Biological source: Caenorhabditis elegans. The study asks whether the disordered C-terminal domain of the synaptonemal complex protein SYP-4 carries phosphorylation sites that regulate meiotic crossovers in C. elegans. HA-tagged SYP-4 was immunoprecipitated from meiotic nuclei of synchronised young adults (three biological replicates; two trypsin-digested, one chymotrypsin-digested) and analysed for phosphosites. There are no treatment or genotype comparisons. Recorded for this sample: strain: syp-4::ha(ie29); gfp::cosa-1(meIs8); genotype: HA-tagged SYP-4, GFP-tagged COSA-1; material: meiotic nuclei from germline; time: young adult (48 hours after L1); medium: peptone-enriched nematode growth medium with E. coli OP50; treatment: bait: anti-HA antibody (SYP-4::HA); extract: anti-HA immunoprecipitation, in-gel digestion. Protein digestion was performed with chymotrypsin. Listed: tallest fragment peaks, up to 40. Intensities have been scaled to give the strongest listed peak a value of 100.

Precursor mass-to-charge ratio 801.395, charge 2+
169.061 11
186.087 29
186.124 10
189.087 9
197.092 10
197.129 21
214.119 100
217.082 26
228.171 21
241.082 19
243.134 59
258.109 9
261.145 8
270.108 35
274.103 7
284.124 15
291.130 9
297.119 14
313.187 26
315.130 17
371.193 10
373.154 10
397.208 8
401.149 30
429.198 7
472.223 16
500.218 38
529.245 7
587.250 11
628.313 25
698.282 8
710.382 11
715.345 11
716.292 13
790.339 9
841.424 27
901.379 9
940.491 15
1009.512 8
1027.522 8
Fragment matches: [(186.087, "internal-GQ"), (186.124, "a2"), (189.087, "internal-SE-CO"), (197.092, "b2-NH3"), (214.119, "b2"), (217.082, "internal-SE"), (228.171, "internal-VK"), (243.134, "y2-H2O"), (258.109, "internal-QE"), (261.145, "y2"), (270.108, "internal-PGD"), (274.103, "internal-SEG"), (297.119, "internal-EGQ-H2O"), (313.187, "b3"), (315.130, "internal-EGQ"), (371.193, "y3-H2O"), (401.149, "internal-PGDM"), (429.198, "y4-NH3"), (500.218, "internal-PGDMV"), (587.250, "internal-PGDMVS"), (710.382, "b7"), (841.424, "b8"), (940.491, "b9"), (1009.512, "b10-H2O"), (1027.522, "b10")]
Possible peptides:
1. VNVKPGDMVSEGQEL: 99%
Formula: C67H112N18O25S
Monoisotopic mass: 1600.7767 Da
Matched intensity: 74%
Backbone bonds with an ion: 7 of 14
Source protein: Propionyl-CoA carboxylase alpha chain, mitochondrial (pcca-1, Q19842)
Location: 669-683
Organism: Caenorhabditis elegans
Termini: one end was not made by the enzyme